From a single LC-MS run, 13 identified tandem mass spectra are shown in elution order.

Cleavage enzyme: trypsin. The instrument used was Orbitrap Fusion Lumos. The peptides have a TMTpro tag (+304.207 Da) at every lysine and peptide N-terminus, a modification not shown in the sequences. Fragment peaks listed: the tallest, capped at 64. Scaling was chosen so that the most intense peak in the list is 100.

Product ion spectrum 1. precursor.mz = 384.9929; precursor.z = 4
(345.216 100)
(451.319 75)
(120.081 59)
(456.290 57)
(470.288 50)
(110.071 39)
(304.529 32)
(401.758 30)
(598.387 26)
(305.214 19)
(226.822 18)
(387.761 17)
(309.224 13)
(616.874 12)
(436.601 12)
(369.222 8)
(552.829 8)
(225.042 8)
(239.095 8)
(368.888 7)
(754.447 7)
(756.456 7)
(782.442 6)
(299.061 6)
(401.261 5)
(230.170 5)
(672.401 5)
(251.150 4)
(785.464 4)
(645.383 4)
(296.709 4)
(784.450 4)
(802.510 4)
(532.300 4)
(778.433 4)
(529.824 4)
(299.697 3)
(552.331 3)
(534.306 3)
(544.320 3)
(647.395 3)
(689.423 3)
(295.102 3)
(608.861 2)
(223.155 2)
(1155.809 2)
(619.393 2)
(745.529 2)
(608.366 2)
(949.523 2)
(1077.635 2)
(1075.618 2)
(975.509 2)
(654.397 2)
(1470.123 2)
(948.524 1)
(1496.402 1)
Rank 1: IRDLHFK, probability 95%
Precursor neutral mass: 1535.942 Da
Interpreted peaks:
mz,ion
451.319,y1+
598.387,y2+
299.697,y2++
689.423,b3+
345.216,b3++
802.510,b4+
401.758,b4++
470.288,b5++
672.401,b3-NH3+
223.155,int. LH-CO
251.150,int. LH
110.071,imm H
120.081,imm F
305.214,intact tag

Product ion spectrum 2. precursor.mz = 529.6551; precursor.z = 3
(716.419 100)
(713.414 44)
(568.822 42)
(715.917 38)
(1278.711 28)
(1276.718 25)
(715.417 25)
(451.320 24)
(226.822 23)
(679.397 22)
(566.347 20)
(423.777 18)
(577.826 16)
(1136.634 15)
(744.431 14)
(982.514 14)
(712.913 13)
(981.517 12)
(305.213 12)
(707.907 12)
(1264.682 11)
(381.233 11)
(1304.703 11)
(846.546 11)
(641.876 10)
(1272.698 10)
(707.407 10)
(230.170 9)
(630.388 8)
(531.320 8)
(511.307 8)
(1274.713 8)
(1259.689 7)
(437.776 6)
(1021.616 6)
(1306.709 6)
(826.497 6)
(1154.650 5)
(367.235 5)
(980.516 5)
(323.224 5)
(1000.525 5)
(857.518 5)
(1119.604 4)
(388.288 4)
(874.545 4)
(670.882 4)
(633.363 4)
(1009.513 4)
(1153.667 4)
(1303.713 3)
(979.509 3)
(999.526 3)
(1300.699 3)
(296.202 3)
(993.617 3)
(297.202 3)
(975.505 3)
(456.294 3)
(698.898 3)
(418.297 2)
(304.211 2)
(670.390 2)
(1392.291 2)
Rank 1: RSVNIFDK, probability 95%
Precursor neutral mass: 1585.943 Da
Interpreted peaks:
mz,ion
451.320,y1+
566.347,y2+
713.414,y3+
826.497,y4+
381.233,b4++
874.545,b5+
437.776,b5++
1021.616,b6+
511.307,b6++
1136.634,b7+
568.822,b7++
531.320,b2-NH3+
630.388,b3-NH3+
744.431,b4-NH3+
857.518,b5-NH3+
1119.604,b7-NH3+
846.546,a5+
993.617,a6+
305.213,intact tag

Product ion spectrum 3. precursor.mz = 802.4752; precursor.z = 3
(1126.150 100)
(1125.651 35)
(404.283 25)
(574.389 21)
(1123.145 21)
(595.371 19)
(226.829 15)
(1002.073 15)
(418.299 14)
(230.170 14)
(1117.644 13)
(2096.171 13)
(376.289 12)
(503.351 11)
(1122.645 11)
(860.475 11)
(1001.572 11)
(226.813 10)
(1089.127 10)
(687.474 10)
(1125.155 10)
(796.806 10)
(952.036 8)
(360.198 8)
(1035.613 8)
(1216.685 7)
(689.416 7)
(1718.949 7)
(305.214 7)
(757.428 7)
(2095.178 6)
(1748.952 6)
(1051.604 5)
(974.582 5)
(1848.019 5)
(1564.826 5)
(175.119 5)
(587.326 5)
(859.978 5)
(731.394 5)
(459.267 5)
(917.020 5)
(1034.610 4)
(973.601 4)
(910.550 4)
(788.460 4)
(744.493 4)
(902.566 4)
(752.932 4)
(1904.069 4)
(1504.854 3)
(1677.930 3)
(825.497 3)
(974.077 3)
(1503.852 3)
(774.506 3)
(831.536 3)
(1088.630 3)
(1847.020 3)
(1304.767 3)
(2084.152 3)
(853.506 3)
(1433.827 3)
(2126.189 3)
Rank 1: VVALGSAAQDKGLQVGQR, probability 99%
Precursor neutral mass: 2404.404 Da
Interpreted peaks:
mz,ion
175.119,y1+
360.198,y3+
459.267,y4+
587.326,y5+
757.428,y7+
595.371,y8++
1304.767,y9+
1503.852,y11+
1718.949,y14+
859.978,y14++
952.036,y16++
1001.572,y17++
404.283,b1+
503.351,b2+
574.389,b3+
687.474,b4+
744.493,b5+
902.566,b7+
973.601,b8+
1216.685,b10+
853.506,b12++
974.077,b14++
376.289,a1+
796.806,precursor-NH3+++
305.214,intact tag
974.582,b14++ isotope
1002.073,y17++ isotope
1504.854,y11+ isotope

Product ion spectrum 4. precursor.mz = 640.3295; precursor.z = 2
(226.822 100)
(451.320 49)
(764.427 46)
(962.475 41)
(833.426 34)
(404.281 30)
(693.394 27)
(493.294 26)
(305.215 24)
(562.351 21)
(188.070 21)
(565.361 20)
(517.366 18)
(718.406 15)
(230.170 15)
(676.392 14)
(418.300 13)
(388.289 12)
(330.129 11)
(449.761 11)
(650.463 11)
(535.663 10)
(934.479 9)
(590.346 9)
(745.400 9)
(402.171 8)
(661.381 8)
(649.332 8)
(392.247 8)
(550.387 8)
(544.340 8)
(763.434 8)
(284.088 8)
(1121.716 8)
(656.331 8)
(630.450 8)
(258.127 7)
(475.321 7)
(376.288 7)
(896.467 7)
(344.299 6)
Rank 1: STPAGDEIW, probability 99%
Precursor neutral mass: 1278.644 Da
Interpreted peaks:
mz,ion
392.247,b1+
493.294,b2+
590.346,b3+
661.381,b4+
718.406,b5+
833.426,b6+
962.475,b7+
562.351,a3+
934.479,a7+
305.215,intact tag

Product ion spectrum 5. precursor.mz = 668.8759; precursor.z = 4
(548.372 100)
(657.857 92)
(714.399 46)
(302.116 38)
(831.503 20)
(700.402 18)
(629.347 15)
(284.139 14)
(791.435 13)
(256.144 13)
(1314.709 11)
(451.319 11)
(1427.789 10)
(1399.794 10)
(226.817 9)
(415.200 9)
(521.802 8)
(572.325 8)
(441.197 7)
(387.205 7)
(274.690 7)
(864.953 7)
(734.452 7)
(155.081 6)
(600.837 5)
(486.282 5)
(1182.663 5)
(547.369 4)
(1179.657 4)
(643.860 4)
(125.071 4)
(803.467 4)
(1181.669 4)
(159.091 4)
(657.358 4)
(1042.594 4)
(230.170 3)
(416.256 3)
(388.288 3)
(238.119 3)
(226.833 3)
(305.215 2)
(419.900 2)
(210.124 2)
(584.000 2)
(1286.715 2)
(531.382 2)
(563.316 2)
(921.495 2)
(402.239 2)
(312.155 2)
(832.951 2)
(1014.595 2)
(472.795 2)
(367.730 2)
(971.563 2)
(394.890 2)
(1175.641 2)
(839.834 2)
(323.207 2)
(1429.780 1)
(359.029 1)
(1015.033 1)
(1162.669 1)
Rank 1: RAEAAPAATGGGIPGM(+15.99)LPWPK, probability 99%
Precursor neutral mass: 2671.474 Da
Interpreted peaks:
mz,ion
451.319,y1+
548.372,y2+
274.690,y2++
734.452,y3+
367.730,y3++
831.503,y4+
416.256,y4++
472.795,y5++
803.467,b5+
402.239,b5++
971.563,b7+
486.282,b7++
1042.594,b8+
521.802,b8++
572.325,b9++
600.837,b10++
629.347,b11++
1314.709,b12+
657.857,b12++
1427.789,b13+
714.399,b13++
791.435,b15++
864.953,b16++
921.495,b17++
563.316,b9-H2O++
1182.663,b10-H2O+
1014.595,a8+
1286.715,a12+
1399.794,a13+
155.081,int. PG
256.144,int. PW-CO
284.139,int. PW
302.116,int. PGM(+15.99)
415.200,int. IPGM(+15.99)
159.091,imm W
305.215,intact tag

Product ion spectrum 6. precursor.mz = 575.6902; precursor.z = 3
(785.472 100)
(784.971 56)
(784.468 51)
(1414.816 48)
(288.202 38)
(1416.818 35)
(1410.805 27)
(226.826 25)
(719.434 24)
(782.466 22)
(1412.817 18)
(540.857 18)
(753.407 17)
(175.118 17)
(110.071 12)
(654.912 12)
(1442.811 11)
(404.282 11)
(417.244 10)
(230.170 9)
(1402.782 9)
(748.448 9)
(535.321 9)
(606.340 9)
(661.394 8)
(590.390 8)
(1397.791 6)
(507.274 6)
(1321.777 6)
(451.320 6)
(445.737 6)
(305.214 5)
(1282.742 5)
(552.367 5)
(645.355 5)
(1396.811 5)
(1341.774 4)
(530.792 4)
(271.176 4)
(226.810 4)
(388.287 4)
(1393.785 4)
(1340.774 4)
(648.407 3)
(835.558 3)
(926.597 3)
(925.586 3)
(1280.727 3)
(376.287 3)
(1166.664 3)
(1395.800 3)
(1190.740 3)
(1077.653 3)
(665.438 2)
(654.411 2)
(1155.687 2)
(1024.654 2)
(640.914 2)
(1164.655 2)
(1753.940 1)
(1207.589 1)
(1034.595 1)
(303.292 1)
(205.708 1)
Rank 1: VMLKVEELR, probability 99%
Precursor neutral mass: 1724.049 Da
Interpreted peaks:
mz,ion
175.118,y1+
288.202,y2+
417.244,y3+
645.355,y5+
1077.653,y6+
1190.740,y7+
1321.777,y8+
661.394,y8++
404.282,b1+
535.321,b2+
648.407,b3+
540.857,b4++
590.390,b5++
654.912,b6++
719.434,b7++
271.176,y2-NH3+
376.287,a1+
305.214,intact tag

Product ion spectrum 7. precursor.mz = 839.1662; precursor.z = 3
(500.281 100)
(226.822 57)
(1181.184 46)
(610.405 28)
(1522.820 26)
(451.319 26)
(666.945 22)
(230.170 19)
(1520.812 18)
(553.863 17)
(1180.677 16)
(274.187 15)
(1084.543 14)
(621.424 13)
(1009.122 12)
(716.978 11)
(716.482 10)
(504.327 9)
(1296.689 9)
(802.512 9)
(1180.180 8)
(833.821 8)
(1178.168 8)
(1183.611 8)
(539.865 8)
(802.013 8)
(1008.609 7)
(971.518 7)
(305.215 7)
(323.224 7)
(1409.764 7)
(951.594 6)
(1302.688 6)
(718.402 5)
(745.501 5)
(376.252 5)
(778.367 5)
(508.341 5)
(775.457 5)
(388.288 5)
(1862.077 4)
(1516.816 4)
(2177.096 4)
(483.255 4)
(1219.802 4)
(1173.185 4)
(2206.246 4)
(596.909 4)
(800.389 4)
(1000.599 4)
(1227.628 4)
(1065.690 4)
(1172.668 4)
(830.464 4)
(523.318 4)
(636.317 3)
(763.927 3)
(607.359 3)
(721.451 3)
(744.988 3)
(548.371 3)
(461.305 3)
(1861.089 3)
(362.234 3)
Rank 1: GVNKVILVGNLGQDPEVR, probability 99%
Precursor neutral mass: 2514.477 Da
Interpreted peaks:
mz,ion
274.187,y2+
500.281,y4+
800.389,y7+
1084.543,y10+
1183.611,y11+
1296.689,y12+
1409.764,y13+
362.234,b1+
461.305,b2+
504.327,b4++
553.863,b5++
1219.802,b6+
610.405,b6++
666.945,b7++
716.482,b8++
744.988,b9++
802.013,b10++
1008.609,b14++
483.255,y4-NH3+
305.215,intact tag
716.978,b8++ isotope
802.512,b10++ isotope

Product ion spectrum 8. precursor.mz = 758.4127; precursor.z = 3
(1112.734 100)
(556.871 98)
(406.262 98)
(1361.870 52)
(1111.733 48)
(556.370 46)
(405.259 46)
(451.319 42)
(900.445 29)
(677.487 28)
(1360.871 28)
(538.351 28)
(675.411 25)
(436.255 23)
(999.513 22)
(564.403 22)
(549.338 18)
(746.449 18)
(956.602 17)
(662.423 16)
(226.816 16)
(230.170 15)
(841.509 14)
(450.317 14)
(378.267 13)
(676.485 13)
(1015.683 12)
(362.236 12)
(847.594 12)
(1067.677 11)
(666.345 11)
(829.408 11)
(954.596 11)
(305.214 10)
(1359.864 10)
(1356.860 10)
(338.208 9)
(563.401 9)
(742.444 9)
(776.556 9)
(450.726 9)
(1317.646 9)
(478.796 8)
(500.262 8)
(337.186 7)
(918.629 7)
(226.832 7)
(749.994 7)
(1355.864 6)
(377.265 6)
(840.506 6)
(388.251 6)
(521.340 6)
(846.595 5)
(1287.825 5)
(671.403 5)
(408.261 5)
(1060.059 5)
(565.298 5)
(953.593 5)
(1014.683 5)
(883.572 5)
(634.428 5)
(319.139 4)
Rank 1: METYAVFGNPIAHSK, probability 99%
Precursor neutral mass: 2272.216 Da
Interpreted peaks:
mz,ion
451.319,y1+
538.351,y2+
675.411,y3+
338.208,y3++
746.449,y4+
478.796,y6++
436.255,b1+
565.298,b2+
666.345,b3+
829.408,b4+
900.445,b5+
999.513,b6+
1317.646,b9+
408.261,a1+
319.139,int. FGN
305.214,intact tag

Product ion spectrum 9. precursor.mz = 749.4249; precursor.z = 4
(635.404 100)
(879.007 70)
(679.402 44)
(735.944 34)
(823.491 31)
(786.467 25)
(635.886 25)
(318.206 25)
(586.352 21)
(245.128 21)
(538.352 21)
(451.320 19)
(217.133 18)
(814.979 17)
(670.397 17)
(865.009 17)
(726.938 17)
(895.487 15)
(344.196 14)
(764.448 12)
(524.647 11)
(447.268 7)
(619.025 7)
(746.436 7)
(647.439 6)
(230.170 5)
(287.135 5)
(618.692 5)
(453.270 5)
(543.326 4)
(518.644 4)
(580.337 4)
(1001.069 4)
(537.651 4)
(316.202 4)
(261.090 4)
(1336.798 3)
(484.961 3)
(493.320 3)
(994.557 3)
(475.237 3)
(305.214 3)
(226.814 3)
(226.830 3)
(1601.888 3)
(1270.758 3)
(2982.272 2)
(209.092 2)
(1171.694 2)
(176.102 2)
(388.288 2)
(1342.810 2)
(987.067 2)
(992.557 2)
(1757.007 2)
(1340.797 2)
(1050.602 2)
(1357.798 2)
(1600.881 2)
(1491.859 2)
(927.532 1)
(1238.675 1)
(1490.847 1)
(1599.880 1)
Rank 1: KFTGEVSLTGQPFVMEPSK, probability 99%
Precursor neutral mass: 2993.670 Da
Interpreted peaks:
mz,ion
451.320,y1+
538.352,y2+
635.404,y3+
318.206,y3++
764.448,y4+
895.487,y5+
994.557,y6+
1238.675,y8+
493.320,b3++
1171.694,b5+
586.352,b5++
1270.758,b6+
635.886,b6++
1357.798,b7+
679.402,b7++
735.944,b8++
786.467,b9++
814.979,b10++
1757.007,b11+
879.007,b11++
927.532,b12++
1001.069,b13++
1050.602,b14++
746.436,y4-H2O+
670.397,b7-H2O++
726.938,b8-H2O++
992.557,b13-NH3++
217.133,int. PF-CO
245.128,int. PF
261.090,int. ME
287.135,int. TGQ
344.196,int. PFV
475.237,int. PFVM
305.214,intact tag

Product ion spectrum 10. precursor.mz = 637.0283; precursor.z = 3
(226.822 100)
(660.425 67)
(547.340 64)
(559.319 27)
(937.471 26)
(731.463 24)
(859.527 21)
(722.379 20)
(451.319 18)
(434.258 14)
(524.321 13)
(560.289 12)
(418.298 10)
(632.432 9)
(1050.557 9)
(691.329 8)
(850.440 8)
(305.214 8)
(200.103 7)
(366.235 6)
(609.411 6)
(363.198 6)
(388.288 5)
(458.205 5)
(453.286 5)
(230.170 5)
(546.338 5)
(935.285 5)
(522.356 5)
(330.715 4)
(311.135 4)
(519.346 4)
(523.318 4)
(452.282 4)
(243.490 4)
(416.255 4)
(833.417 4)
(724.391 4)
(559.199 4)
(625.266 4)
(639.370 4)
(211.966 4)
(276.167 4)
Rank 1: EILAQLSQYPVSTR, probability 99%
Precursor neutral mass: 1908.063 Da
Interpreted peaks:
mz,ion
276.167,y2+
363.198,y3+
559.319,y5+
722.379,y6+
850.440,y7+
937.471,y8+
1050.557,y9+
434.258,b1+
547.340,b2+
660.425,b3+
731.463,b4+
859.527,b5+
833.417,y7-NH3+
519.346,a2+
632.432,a3+
200.103,int. AQ
305.214,intact tag

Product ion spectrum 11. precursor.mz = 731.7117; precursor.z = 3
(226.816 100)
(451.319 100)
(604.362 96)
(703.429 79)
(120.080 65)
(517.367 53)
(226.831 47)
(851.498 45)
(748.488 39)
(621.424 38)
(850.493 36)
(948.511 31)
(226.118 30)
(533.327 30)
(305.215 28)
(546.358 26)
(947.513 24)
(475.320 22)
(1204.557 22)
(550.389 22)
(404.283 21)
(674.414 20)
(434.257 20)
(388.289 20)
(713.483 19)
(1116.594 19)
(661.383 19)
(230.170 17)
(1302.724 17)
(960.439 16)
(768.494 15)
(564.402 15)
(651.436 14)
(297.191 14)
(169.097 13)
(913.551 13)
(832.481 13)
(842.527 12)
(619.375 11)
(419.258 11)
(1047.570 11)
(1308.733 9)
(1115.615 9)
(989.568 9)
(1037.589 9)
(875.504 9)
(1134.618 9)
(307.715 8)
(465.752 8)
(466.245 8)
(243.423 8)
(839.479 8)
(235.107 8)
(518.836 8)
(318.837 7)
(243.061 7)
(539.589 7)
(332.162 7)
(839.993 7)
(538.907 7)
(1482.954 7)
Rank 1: VLPVEM(+15.99)PFSAVYYSDR, probability 90%
Precursor neutral mass: 2192.113 Da
Interpreted peaks:
mz,ion
960.439,y8+
1204.557,y10+
404.283,b1+
517.367,b2+
713.483,b4+
842.527,b5+
989.568,b6+
1302.724,b9-H2O+
120.080,imm F
305.215,intact tag
Apparently also in the isolation window: GLAQGTDVSFGSFGLK, 3+, precursor 731.41. Ions: y1+ 451.319, b2+ 475.320, b3+ 546.358, y2+ 564.402, y3+ 621.424, b4+ 674.414, y4+ 768.494, b6+ 832.481, b7+ 947.513

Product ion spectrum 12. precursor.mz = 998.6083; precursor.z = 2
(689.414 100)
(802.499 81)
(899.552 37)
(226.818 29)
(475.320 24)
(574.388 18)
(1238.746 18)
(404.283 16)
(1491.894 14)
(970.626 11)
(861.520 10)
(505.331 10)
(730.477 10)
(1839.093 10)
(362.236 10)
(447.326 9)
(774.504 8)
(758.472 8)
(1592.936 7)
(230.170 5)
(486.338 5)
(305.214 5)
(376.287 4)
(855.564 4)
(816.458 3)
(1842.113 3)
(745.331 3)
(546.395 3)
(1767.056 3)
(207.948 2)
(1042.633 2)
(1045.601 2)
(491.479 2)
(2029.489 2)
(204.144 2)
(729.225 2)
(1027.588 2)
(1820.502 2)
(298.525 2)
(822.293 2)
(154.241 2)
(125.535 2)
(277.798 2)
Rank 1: VTPGVPVLIGGTDVVLR, probability 90%
Precursor neutral mass: 1995.202 Da
Interpreted peaks:
mz,ion
486.338,y4+
816.458,y8+
1042.633,y10+
1238.746,y12+
1491.894,y15+
1592.936,y16+
404.283,b1+
505.331,b2+
758.472,b5+
689.414,y14-NH3++
376.287,a1+
574.388,a3+
730.477,a5+
305.214,intact tag

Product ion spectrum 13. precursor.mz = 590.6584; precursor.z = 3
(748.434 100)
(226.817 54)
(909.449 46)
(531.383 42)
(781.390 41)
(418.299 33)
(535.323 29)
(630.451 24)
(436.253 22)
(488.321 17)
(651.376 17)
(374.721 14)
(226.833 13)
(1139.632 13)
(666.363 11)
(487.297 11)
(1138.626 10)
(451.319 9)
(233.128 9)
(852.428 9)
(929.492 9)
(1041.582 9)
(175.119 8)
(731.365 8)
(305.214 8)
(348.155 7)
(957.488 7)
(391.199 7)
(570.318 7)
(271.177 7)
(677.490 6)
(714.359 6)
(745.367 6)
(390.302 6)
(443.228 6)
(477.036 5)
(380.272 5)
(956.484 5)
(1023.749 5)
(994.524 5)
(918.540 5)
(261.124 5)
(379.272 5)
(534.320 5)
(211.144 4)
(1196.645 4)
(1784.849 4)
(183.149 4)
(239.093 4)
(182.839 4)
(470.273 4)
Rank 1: MVMDAGLPYSILR, probability 99%
Precursor neutral mass: 1768.953 Da
Interpreted peaks:
mz,ion
175.119,y1+
488.321,y4+
651.376,y5+
748.434,y6+
374.721,y6++
918.540,y8+
436.253,b1+
535.323,b2+
666.363,b3+
781.390,b4+
852.428,b5+
909.449,b6+
271.177,y2-NH3+
183.149,int. LP-CO
211.144,int. LP
233.128,int. PY-CO
261.124,int. PY
348.155,int. PYS
305.214,intact tag